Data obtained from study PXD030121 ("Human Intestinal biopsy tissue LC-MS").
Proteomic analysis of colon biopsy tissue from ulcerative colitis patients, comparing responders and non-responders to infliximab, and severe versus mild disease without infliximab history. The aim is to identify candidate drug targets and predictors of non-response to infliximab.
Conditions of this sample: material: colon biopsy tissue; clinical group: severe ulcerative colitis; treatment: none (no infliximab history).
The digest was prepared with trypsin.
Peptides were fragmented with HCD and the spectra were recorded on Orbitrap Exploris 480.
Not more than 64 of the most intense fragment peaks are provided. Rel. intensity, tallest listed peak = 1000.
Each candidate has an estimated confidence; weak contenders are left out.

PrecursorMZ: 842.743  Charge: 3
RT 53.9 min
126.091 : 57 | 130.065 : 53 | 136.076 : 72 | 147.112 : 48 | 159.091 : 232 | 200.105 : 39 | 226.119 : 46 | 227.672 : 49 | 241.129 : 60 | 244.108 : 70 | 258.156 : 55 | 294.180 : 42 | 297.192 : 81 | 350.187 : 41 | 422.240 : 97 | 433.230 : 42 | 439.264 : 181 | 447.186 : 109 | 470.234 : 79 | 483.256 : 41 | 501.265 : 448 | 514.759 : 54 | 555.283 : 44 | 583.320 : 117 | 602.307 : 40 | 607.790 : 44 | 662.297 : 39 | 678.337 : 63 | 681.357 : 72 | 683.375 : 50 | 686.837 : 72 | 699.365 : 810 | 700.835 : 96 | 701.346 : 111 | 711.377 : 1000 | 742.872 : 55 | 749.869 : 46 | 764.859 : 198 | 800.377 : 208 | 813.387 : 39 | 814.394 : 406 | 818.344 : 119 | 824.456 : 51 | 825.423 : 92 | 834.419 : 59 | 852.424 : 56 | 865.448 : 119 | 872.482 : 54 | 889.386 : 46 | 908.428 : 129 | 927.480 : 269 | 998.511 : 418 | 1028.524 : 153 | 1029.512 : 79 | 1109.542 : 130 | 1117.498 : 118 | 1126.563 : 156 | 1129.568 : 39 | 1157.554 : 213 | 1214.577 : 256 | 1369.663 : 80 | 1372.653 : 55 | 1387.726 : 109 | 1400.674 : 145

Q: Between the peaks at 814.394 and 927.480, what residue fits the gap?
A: They sit 113.086 apart, and that matches leucine or isoleucine (L/I) (residue mass 113.084).

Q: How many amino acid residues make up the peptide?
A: 22 amino acid residues.

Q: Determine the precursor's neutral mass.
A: From (m/z − 1.00728) × 3 we get 2525.207 Da.

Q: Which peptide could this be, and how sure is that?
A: TRPDLQPGYEGWQALDPTPQEK
Estimated probability: 0.99
Close rivals: -

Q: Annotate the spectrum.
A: 711.377 b6; 699.365 y6; 501.265 y4; 998.511 y9; 814.394 y7; 927.480 y8; 1214.577 b11; 159.091 imm W; 1157.554 b10; 800.377 b14++; 764.859 b13++; 1126.563 y10; 1028.524 b9; 1400.674 b12; 1109.542 y10-NH3; 908.428 y16++; 865.448 b8; 583.320 b5; 447.186 internal PGYE; 700.835 b12++; 1369.663 y12; 470.234 b4; 681.357 y6-H2O; 136.076 imm Y; 244.108 internal GW; 241.129 b2-NH3; 1372.653 a12; 258.156 b2; 514.759 b9++; 147.112 y1; 749.869 y13++; 226.119 internal QP; 607.790 b11++; 555.283 y10-NH3++; 433.230 b8++; 483.256 y4-H2O; 350.187 y6++; 602.307 y5; 1129.568 a10